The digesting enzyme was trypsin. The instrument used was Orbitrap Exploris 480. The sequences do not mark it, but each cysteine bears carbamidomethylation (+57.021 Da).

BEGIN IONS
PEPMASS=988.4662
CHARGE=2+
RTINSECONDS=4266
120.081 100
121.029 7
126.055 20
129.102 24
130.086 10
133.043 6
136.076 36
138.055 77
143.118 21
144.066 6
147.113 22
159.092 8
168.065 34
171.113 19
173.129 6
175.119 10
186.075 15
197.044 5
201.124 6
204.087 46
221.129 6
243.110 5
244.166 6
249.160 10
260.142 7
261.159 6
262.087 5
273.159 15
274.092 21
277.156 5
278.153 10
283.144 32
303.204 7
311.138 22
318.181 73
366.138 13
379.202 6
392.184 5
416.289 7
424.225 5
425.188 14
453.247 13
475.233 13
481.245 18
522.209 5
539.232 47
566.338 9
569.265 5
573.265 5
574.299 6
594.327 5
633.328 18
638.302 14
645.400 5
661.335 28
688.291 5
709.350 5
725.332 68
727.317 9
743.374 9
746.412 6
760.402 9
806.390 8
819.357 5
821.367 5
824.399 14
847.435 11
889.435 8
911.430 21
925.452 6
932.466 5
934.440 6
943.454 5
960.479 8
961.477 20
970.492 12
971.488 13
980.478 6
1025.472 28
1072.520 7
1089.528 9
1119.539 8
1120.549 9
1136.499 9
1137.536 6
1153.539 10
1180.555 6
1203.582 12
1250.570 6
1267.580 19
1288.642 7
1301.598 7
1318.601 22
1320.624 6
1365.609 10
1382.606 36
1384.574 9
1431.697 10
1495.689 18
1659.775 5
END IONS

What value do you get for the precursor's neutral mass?
1974.918 Da, where the mass equals 2 times (m/z − 1.00728).

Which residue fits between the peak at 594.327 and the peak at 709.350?
Spacing 115.023 -> aspartate (D), residue mass 115.027.

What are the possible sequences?
GIFYLDNQNSVSVNM(+15.99)MK (very likely, 95%)

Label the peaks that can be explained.
- 120.081: imm F
- 318.181: b3
- 725.332: y6
- 539.232: y4
- 136.076: imm Y
- 1382.606: y12
- 283.144: internal FY-CO
- 661.335: y6-CH4SO
- 1025.472: y9
- 129.102: y1-H2O
- 147.113: y1
- 1318.601: y12-CH4SO
- 311.138: internal FY
- 143.118: a2
- 911.430: y8
- 961.477: y9-CH4SO
- 171.113: b2
- 1267.580: y11
- 1495.689: y13
- 481.245: b4
- 824.399: y7
- 425.188: y3
- 638.302: y5
- 475.233: y4-CH4SO
- 453.247: a4
- 1203.582: y11-CH4SO
- 847.435: y8-CH4SO
- 1153.539: y10
- 278.153: y2
- 1431.697: y13-CH4SO
- 249.160: internal YL-CO
- 130.086: y1-NH3
- 1089.528: y10-CH4SO
- 1136.499: y10-NH3
- 760.402: y7-CH4SO
- 806.390: y7-H2O
- 260.142: y2-H2O
- 1320.624: b12-H2O
- 261.159: internal IF
- 574.299: y5-CH4SO
- 392.184: internal YLD
- 522.209: y4-NH3
- 594.327: b5
- 424.225: internal IFY
- 277.156: internal YL
- 262.087: internal NM(+15.99)
- 821.367: y14-NH3^2
- 709.350: b6
- 243.110: internal NQ

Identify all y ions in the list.
y1, y2, y3, y4, y5, y6, y7, y8, y9, y10, y11, y12 and y13.